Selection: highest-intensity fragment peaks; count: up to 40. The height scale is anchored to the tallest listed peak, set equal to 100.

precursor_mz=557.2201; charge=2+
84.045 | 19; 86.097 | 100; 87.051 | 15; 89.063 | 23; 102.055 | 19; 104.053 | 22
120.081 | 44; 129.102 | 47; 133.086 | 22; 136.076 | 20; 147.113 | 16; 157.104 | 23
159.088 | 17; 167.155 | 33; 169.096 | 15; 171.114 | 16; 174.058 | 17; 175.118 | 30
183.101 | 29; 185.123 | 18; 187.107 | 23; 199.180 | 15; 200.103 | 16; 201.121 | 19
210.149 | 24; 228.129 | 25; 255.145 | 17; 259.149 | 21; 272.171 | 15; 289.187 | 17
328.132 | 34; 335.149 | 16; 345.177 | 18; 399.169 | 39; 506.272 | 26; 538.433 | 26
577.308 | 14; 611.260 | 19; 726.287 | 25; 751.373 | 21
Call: (ac)-MDVDFEC(cam)R
Conf.: high, 99%
Calculated mass: 1112.4267 Da | Error: -0.9 ppm | Matched intensity: 22% | Bonds covered: 5 of 7 | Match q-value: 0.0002 | Source protein: Gamma-tubulin complex component (LOC112288988, A0A2K1JW52) | Precursor neutral mass: 1112.426 Da | Order taken from the database: D2-V3, F5-E6
Fragment ions:
120.081	immonium F
175.118	y1
726.287	y5
104.053	immonium M
611.260	y4
102.055	immonium E
84.045	immonium E-H2O
174.058	b1
335.149	y2

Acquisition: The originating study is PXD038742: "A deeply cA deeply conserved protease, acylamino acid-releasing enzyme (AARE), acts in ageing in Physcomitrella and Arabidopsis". Experimental condition: organism: Physcomitrella patens. Proteins were cut into peptides with trypsin. The spectra were recorded on Q Exactive.